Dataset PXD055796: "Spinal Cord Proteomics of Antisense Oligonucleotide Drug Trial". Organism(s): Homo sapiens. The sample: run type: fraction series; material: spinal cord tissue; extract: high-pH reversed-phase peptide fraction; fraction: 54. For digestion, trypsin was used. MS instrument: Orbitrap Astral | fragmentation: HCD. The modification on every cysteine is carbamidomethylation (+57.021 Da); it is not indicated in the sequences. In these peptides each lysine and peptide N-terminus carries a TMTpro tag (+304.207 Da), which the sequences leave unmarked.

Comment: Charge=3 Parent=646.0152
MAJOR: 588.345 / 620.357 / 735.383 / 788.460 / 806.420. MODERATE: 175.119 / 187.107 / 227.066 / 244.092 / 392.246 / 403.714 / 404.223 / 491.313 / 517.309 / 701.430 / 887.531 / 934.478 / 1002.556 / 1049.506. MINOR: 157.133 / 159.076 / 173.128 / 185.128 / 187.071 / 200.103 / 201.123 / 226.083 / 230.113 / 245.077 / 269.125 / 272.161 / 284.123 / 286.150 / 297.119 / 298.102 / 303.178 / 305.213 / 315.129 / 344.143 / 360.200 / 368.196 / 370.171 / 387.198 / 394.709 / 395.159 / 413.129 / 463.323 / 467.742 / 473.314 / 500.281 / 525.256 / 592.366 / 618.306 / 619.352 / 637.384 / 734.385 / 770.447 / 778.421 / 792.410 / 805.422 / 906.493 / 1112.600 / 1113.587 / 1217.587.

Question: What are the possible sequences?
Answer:
* SVEDAQDVSLALTQR (0.99)

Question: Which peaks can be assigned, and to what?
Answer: int(LA-CO) (157.133); int(DA-CO) (159.076); int(SL-CO) (173.128); y1 (175.119); int(LA) (185.128); int(DA) (187.071); int(VS) (187.107); int(AQ) (200.103); int(SL) (201.123); int(ED-H2O) (227.066); int(TQ) (230.113); int(QD) (244.092); int(ED) (245.077); int(SLA) (272.161); y2-NH3 (286.150); y2 (303.178); intact tag (305.213); int(DAQ) (315.129); int(VED) (344.143); y3-NH3 (387.198); b1 (392.246); y3 (404.223); a2 (463.323); b2 (491.313); y4-NH3 (500.281); y4 (517.309); y5 (588.345); a3 (592.366); b3 (620.357); y6 (701.430); b4 (735.383); y7-H2O (770.447); a5 (778.421); y7 (788.460); b5 (806.420); y8 (887.531); b6 (934.478); y9 (1002.556); b7 (1049.506); y10-H2O (1112.600); y10-NH3 (1113.587); b9-H2O (1217.587)

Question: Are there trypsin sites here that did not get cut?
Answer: No site was missed.

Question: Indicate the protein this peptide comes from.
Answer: Collagen alpha-3(VI) chain (COL6A3, P12111), residues 1755 to 1769.

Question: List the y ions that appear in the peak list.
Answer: y1, y2, y3, y4, y5, y6, y7, y8 and y9.

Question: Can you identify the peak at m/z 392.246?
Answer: m/z 392.246 is labelled b1, which refers to the first residue (S), charge 1+.